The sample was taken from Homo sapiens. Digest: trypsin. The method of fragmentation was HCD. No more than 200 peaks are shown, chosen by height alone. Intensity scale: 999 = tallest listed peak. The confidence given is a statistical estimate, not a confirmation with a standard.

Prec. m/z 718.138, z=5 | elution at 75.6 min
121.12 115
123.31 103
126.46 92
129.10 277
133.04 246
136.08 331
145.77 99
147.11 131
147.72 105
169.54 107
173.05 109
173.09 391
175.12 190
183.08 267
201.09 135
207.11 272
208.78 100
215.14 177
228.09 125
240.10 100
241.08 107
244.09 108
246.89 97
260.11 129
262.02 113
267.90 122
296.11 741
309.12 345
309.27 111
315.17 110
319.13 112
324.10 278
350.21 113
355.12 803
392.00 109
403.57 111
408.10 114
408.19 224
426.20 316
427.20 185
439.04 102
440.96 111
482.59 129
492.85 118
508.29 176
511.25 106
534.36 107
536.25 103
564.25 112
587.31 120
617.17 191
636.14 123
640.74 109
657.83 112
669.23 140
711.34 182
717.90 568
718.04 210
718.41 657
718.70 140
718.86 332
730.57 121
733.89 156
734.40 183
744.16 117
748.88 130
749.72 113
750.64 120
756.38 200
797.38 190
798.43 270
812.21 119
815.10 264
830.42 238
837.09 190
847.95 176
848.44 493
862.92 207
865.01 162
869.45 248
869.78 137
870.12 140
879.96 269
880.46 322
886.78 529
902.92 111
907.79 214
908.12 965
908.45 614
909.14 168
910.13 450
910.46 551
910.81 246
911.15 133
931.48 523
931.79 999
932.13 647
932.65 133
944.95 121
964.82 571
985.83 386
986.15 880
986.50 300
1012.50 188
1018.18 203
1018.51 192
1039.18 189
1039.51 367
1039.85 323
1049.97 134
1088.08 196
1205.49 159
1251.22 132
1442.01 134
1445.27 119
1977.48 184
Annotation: 175.12 = y1 | 508.29 = y4 | 756.38 = y6 | 830.42 = y13^2+ | 879.96 = y14^2+ | 869.45 = y22^3+ | 907.79 = y23^3+ | 931.48 = y24^3+ | 985.83 = y25^3+ | 1039.18 = y26^3+ | 201.09 = b2 | 798.43 = y13-CH4SO^2+ | 847.95 = y14-CH4SO^2+ | 183.08 = b2-H2O | 240.10 = b3-H2O | 355.12 = b4-H2O | 173.09 = a2 | 136.08 = Y immonium | 880.46 = y14^2+ isotope | 1039.51 = y26^3+ isotope | 1039.85 = y26^3+ 2nd isotope
Matches:
1. EAGDVC[Carbamidomethyl]YADVYRDGTGVVEFVRKEDM[Oxidation]TYAVR, probability 0.90
Mods: carbamidomethylation on C6 and oxidation on M26
Molecular formula: C154H236N42O53S2
Share of listed intensity explained: 22%
Bonds covered: 11 of 30
Taxon: Homo sapiens
Residues the ladder does not order: E1-A2, G3-V5, V10-V17, E19-D25, M26-T27, Y28-V30